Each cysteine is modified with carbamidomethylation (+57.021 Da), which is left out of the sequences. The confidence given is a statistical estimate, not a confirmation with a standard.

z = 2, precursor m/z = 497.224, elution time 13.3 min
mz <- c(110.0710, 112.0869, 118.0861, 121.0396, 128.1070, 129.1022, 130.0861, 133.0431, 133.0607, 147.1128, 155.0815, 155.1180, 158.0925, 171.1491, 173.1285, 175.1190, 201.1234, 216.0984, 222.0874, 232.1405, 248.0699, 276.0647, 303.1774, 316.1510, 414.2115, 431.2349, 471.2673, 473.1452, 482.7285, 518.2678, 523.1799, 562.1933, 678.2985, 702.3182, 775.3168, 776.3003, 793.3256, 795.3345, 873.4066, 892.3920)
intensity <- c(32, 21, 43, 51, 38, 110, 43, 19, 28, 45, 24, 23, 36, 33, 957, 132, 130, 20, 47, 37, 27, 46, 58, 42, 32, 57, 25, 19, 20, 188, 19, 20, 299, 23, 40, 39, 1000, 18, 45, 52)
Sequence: TVDCSQAGR, firm
Modified residues: only the fixed ones
Formula: C37H64N14O16S
Calculated monoisotopic mass: 992.4345 Da
Source protein: Filamin-C (FLNC, Q14315)
Organism: Homo sapiens
Measured neutral mass: 992.433 Da
Residues the ladder does not order: none
Peak labels: imm R-NH3 (112.0869) | imm C(cam) (133.0431) | y1-NH3 (158.0925) | a2 (173.1285) | y1 (175.1190) | b2 (201.1234) | internal-SQ (216.0984) | y2 (232.1405) | internal-CS (248.0699) | internal-DC (276.0647) | y3 (303.1774) | b3 (316.1510) | y4-NH3 (414.2115) | y4 (431.2349) | y5 (518.2678) | y6 (678.2985) | y7-H2O (775.3168) | y7-NH3 (776.3003) | y7 (793.3256) | y8 (892.3920)

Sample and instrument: The sample under study is from Homo sapiens. Sample conditions: clinical group: histologically normal; time: adult; material: urinary bladder; extract: SDS-PAGE gel protein fractionation; method: gel fractionation, LTQ Orbitrap Elite; fraction: 17. Fragmented using HCD.